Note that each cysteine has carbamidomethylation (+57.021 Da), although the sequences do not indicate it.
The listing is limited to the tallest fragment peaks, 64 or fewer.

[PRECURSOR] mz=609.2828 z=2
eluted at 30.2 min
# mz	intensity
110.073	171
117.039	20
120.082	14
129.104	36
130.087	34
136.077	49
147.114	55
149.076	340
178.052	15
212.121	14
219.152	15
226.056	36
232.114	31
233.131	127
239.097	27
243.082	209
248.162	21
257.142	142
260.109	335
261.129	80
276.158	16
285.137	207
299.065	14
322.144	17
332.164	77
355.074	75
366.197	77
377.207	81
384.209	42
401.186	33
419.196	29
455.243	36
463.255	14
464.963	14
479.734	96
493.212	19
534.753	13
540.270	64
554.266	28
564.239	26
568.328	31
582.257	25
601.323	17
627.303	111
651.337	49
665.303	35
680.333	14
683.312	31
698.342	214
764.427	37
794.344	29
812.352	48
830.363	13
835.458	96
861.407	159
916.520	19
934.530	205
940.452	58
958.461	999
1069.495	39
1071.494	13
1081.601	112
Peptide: MQPYASYTEK (confidence 0.99)
Modified residues: none
Molecular formula: C54H80N12O18S
Error: +6.3 ppm
Bonds covered: 8 of 9
Protein's organism: Homo sapiens
Measured neutral mass: 1216.551 Da
Order not shown by the fragments: M1-Q2
Matched peaks: y1-H2O at 129.104, y1-NH3 at 130.087, imm(Y) at 136.077, y1 at 147.114, a2 at 232.114, b2-NH3 at 243.082, b2 at 260.109, y2 at 276.158, YAS internal at 322.144, PYA internal at 332.164, y3 at 377.207, PYAS internal at 419.196, y8^2 at 479.734, y9-H2O^2 at 534.753, y4 at 540.270, y5 at 627.303, y6-H2O at 680.333, PYASYT internal at 683.312, y6 at 698.342, y7 at 861.407, y8-H2O at 940.452, y8 at 958.461, y9-NH3 at 1069.495

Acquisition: Origin (species): Homo sapiens. The peptide ions were fragmented by HCD.